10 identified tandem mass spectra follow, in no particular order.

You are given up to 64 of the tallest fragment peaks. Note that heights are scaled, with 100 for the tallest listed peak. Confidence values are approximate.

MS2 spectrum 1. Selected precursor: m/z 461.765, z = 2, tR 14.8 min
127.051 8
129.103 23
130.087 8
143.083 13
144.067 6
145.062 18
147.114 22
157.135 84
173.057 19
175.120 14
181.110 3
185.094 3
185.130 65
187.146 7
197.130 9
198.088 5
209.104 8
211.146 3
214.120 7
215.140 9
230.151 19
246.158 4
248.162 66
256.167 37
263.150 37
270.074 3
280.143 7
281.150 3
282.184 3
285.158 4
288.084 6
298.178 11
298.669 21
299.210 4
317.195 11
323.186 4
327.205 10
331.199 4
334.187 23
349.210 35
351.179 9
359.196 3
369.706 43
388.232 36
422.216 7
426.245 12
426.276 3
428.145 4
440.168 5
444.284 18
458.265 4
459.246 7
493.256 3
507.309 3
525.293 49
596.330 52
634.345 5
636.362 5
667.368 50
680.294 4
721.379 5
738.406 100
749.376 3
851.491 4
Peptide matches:
1) ALAAAHAAAR - 99%
Formula: C39H67N15O11
Explained intensity: 66%
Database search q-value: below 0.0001
Order not shown by the fragments: none
Peak assignments: AA internal = 143.083; a2 = 157.135; y1 = 175.120; AH-CO internal = 181.110; b2 = 185.130; AH internal = 209.104; AAA internal = 214.120; y2 = 246.158; b3 = 256.167; y5++ = 263.150; AAH internal = 280.143; y6++ = 298.669; a4 = 299.210; y3 = 317.195; b4 = 327.205; y7++ = 334.187; AAAH internal = 351.179; y8++ = 369.706; y4 = 388.232; y9++ = 426.245; y5 = 525.293; y6 = 596.330; y7 = 667.368; y8-NH3 = 721.379; y8 = 738.406; y9 = 851.491

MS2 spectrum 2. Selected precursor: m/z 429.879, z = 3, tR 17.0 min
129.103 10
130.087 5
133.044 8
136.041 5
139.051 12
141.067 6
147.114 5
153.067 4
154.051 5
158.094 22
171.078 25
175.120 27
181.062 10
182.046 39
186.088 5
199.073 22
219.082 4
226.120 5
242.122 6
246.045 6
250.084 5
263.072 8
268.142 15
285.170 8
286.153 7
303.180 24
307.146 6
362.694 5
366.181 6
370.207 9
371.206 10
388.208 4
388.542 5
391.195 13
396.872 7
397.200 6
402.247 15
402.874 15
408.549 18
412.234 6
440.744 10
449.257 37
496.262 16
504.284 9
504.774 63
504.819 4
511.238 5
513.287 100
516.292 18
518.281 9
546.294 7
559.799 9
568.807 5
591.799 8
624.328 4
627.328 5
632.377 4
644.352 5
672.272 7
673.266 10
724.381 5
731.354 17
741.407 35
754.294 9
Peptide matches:
1) DM[Oxidation]QRPQNVQR - 99%
Formula: C50H86N20O18S
Explained intensity: 54%
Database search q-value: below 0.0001
Order not shown by the fragments: D1-M2
Peak assignments: y1-NH3 = 158.094; y1 = 175.120; b2-CH4SO = 199.073; PQ internal = 226.120; b2 = 263.072; y2-H2O = 285.170; y2-NH3 = 286.153; y2 = 303.180; y6-NH3++ = 362.694; y6++ = 371.206; y3 = 402.247; precursor-CH4SO+++ = 408.549; y7-NH3++ = 440.744; y7++ = 449.257; y8-NH3++ = 504.774; y8++ = 513.287; y4 = 516.292; y5-NH3 = 627.328; y5 = 644.352; y6-NH3 = 724.381; y6 = 741.407

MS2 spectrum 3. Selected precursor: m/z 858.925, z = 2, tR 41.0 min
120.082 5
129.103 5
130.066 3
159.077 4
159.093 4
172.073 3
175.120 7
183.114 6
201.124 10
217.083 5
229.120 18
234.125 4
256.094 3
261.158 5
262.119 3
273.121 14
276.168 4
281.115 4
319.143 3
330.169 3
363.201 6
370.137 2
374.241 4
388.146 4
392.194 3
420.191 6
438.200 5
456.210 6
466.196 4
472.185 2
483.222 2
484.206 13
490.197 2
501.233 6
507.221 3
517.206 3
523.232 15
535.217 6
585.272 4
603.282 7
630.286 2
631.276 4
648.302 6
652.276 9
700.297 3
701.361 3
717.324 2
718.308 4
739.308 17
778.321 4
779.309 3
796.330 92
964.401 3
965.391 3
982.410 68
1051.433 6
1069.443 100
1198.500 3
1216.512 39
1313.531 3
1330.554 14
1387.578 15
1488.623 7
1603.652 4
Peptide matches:
1) DLSPDKADDWTVINK - 90%
Formula: C75H117N19O27
Explained intensity: 8%
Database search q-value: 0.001
Order not shown by the fragments: D1-L2, P4-V12, N14-K15
Peak assignments: y1-H2O = 129.103; imm W = 159.093; a2 = 201.124; b2 = 229.120; y2 = 261.158; y3 = 374.241; y12++ = 701.361

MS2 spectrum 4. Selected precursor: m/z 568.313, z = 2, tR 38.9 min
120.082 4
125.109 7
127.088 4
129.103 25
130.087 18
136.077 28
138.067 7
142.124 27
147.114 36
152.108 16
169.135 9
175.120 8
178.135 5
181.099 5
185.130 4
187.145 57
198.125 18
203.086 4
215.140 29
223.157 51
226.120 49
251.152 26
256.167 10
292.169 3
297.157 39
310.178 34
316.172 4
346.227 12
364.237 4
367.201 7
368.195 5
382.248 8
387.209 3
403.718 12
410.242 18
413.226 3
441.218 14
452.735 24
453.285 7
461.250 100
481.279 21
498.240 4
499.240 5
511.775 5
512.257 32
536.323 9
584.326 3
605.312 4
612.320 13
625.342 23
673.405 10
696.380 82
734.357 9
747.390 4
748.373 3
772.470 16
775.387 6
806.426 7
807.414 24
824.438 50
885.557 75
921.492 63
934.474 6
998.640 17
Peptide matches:
1) LTPQAIAMYK - 99%
Formula: C52H86N12O14S
Explained intensity: 67%
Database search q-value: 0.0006
Order not shown by the fragments: none
Peak assignments: y1-H2O = 129.103; y1-NH3 = 130.087; imm Y = 136.077; y1 = 147.114; AI internal = 185.130; a2 = 187.145; PQ-CO internal = 198.125; AM internal = 203.086; b2 = 215.140; PQ internal = 226.120; AIA internal = 256.167; y2-H2O = 292.169; PQA internal = 297.157; y2 = 310.178; IAM internal = 316.172; AIAM internal = 387.209; PQAI internal = 410.242; y3 = 441.218; y8-NH3++ = 452.735; y8++ = 461.250; PQAIA internal = 481.279; y9++ = 511.775; y4 = 512.257; PQAIAM internal = 612.320; y5 = 625.342; y6 = 696.380; y7-NH3 = 807.414; y7 = 824.438; y8 = 921.492

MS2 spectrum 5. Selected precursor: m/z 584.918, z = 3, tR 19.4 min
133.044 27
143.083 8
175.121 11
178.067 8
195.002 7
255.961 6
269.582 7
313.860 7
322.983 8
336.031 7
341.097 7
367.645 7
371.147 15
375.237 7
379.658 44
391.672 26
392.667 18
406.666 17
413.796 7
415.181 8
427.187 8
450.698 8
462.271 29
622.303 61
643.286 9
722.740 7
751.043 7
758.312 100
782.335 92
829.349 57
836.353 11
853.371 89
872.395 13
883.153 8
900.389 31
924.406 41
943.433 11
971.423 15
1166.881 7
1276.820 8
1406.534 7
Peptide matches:
1) AARDDNDAAAC[Carbamidomethyl]C[Carbamidomethyl]SSLR - 99%
Formula: C65H109N25O28S2
Explained intensity: 85%
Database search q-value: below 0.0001
Order not shown by the fragments: R3-N6, S14-L15
Peak assignments: imm C(cam) = 133.044; b2 = 143.083; y1 = 175.121; b7-NH3++ = 371.147; y3 = 375.237; b7++ = 379.658; y6++ = 391.672; b8-NH3++ = 406.666; b8++ = 415.181; y7++ = 427.187; b9++ = 450.698; y4 = 462.271; y5 = 622.303; b6 = 643.286; b7 = 758.312; y6 = 782.335; b8 = 829.349; y7-NH3 = 836.353; y7 = 853.371; a9 = 872.395; b9 = 900.389; y8 = 924.406; a10 = 943.433; b10 = 971.423

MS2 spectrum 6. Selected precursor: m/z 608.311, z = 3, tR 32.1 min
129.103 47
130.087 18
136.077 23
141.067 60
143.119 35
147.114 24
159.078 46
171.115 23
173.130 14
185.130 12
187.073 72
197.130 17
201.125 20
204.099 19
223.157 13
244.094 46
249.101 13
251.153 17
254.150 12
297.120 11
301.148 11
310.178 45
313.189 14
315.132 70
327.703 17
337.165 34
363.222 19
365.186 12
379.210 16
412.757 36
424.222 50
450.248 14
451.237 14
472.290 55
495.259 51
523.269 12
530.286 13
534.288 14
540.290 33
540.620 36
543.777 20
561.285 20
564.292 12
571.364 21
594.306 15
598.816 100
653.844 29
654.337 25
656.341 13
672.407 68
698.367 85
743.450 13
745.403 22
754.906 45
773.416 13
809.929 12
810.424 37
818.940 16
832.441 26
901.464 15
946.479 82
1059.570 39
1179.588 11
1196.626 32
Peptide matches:
1) ADQLAQHLNSHLANYK - 99%
Formula: C79H123N25O25
Explained intensity: 65%
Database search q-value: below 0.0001
Order not shown by the fragments: A1-D2, A5-Q6, H11-L12
Peak assignments: y1-H2O = 129.103; y1-NH3 = 130.087; imm Y = 136.077; y1 = 147.114; a2 = 159.078; LA internal = 185.130; b2 = 187.073; y3-NH3++ = 204.099; HL-CO internal = 223.157; DQ internal = 244.094; HL internal = 251.153; b3-H2O = 297.120; y2 = 310.178; QLA internal = 313.189; b3 = 315.132; AQH internal = 337.165; QHL internal = 379.210; y3 = 424.222; LAQH internal = 450.248; y4 = 495.259; y9++ = 530.286; y10++ = 598.816; y11-H2O++ = 653.844; y11-NH3++ = 654.337; y12++ = 698.367; y6 = 745.403; y13++ = 754.906; y14-H2O++ = 809.929; y14-NH3++ = 810.424; y14++ = 818.940; y7 = 832.441; y8 = 946.479; y9 = 1059.570; y10-NH3 = 1179.588; y10 = 1196.626

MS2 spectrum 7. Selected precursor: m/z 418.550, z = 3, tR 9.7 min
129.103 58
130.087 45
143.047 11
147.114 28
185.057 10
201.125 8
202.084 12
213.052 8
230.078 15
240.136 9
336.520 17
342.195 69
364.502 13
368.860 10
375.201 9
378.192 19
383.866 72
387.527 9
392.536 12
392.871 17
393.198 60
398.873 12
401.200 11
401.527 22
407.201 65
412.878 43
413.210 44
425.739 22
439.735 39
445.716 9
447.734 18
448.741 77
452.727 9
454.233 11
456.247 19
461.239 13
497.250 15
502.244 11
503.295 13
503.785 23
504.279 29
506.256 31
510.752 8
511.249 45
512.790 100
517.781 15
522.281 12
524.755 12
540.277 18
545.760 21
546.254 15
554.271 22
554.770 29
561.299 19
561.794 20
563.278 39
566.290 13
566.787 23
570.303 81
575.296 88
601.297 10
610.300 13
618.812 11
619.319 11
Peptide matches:
1) NDIRHDRAEK - 99%
Formula: C50H84N20O18
Explained intensity: 47%
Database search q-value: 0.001
Order not shown by the fragments: H5-D6, A8-E9
Peak assignments: y1-H2O = 129.103; y1-NH3 = 130.087; y1 = 147.114; a2 = 202.084; b2-NH3 = 213.052; b2 = 230.078; y8+++ = 342.195; y6++ = 378.192; precursor-NH3+++ = 412.878; precursor-NH3+++ iso1 = 413.210; b7-NH3++ = 445.716; y7-NH3++ = 447.734; b7++ = 454.233; y7++ = 456.247; y4 = 503.295; y8-H2O++ = 503.785; y8-NH3++ = 504.279; y8++ = 512.790; DIRH internal = 522.281; b9-NH3++ = 545.760; b9++ = 554.271; b9++ iso1 = 554.770; y9-H2O++ = 561.299; y9-NH3++ = 561.794; y9++ = 570.303; y5-NH3 = 601.297

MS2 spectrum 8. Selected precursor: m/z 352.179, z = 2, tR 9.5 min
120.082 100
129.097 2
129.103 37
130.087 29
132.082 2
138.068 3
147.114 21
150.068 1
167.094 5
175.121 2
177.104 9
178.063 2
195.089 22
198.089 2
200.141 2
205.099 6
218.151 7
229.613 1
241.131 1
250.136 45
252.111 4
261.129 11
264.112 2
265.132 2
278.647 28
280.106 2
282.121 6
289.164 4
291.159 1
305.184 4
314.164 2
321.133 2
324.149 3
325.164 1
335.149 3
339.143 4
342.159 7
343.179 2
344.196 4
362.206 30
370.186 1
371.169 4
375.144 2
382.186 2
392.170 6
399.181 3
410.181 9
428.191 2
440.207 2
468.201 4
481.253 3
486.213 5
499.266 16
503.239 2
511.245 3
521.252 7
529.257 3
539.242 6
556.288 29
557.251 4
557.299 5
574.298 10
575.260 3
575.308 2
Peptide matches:
1) FGHGSAK - 99%
Formula: C31H46N10O9
Explained intensity: 82%
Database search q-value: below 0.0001
Order not shown by the fragments: none
Peak assignments: imm F = 120.082; y1-H2O = 129.103; y1-NH3 = 130.087; y1 = 147.114; GH-CO internal = 167.094; a2 = 177.104; GH internal = 195.089; y2-H2O = 200.141; b2 = 205.099; y2 = 218.151; y5-H2O++ = 241.131; y5++ = 250.136; GHG internal = 252.111; HGS-H2O internal = 264.112; y6++ = 278.647; HGS internal = 282.121; y3 = 305.184; a3 = 314.164; b3-H2O = 324.149; GHGS internal = 339.143; b3 = 342.159; precursor-H2O++ = 343.179; y4-H2O = 344.196; y4 = 362.206; b4 = 399.181; b5-H2O = 468.201; y5-H2O = 481.253; b5 = 486.213; y5 = 499.266; a6 = 529.257; b6-H2O = 539.242; y6 = 556.288; b6 = 557.251

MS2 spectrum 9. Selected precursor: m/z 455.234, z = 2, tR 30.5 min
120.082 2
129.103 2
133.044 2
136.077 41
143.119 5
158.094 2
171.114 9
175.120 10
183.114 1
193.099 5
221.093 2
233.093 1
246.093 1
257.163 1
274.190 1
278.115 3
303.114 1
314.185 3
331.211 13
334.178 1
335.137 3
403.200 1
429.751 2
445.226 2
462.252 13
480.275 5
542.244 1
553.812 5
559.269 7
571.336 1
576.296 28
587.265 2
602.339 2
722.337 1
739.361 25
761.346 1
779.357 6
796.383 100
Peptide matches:
1) IGYNMGVR - 99%
Formula: C39H64N12O11S
Explained intensity: 90%
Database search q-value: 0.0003
Order not shown by the fragments: none
Peak assignments: imm Y = 136.077; a2 = 143.119; y1-NH3 = 158.094; b2 = 171.114; y1 = 175.120; GY-CO internal = 193.099; GY internal = 221.093; NM internal = 246.093; y2-NH3 = 257.163; y2 = 274.190; YN internal = 278.115; NMG internal = 303.114; y3-NH3 = 314.185; y3 = 331.211; b3 = 334.178; GYN internal = 335.137; y4-NH3 = 445.226; y4 = 462.252; y5-NH3 = 559.269; y5 = 576.296; y6-NH3 = 722.337; y6 = 739.361; y7-NH3 = 779.357; y7 = 796.383

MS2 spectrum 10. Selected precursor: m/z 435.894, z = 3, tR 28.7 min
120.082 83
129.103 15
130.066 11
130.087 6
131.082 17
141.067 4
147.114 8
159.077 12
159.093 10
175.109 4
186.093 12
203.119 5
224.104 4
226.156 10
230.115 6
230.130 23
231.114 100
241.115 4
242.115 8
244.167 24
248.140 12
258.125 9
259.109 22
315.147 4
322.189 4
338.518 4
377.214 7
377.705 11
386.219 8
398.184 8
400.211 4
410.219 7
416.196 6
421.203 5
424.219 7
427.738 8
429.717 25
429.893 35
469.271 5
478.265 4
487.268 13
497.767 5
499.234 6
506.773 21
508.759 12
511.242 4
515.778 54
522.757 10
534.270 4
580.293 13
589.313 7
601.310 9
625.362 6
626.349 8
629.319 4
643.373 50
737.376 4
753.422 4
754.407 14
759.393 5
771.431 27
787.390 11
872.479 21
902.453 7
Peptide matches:
1) QFGTTQGRWPK - 99%
Formula: C59H88N18O16
Explained intensity: 67%
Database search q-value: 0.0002
Order not shown by the fragments: G7-W9
Peak assignments: imm F = 120.082; y1-H2O = 129.103; y1-NH3 = 130.087; GT-CO internal = 131.082; GT-H2O internal = 141.067; y1 = 147.114; GT internal = 159.077; imm W = 159.093; y2-H2O = 226.156; TQ internal = 230.115; y2 = 244.167; a2 = 248.140; b2-H2O = 258.125; b2-NH3 = 259.109; b3-H2O = 315.147; y5++ = 322.189; y6-NH3++ = 377.705; y6++ = 386.219; GRW internal = 400.211; b4-H2O = 416.196; y7-H2O++ = 427.738; b8-H2O++ = 429.717; precursor-H2O+++ = 429.893; y8-H2O++ = 478.265; y8++ = 487.268; y9-H2O++ = 506.773; y9++ = 515.778; b9-H2O++ = 522.757; b10++ = 580.293; y10++ = 589.313; y5-NH3 = 626.349; y5 = 643.373; y6-NH3 = 754.407; y6 = 771.431; y7 = 872.479

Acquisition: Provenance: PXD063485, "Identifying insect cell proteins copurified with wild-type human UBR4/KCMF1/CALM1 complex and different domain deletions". The sample originates from Trichoplusia ni. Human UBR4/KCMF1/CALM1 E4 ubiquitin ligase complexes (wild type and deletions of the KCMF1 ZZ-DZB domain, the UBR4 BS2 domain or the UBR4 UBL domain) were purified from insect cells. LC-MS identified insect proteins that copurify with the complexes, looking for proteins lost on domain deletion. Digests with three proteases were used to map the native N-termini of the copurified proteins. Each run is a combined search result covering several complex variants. Sample details: strain: High Five cells; material: purified recombinant human UBR4/KCMF1/CALM1 complex with copurified insect proteins; extract: HisTrap affinity and size-exclusion purification. Protease used: trypsin. Recorded with HCD fragmentation (instrument: Orbitrap Exploris 480).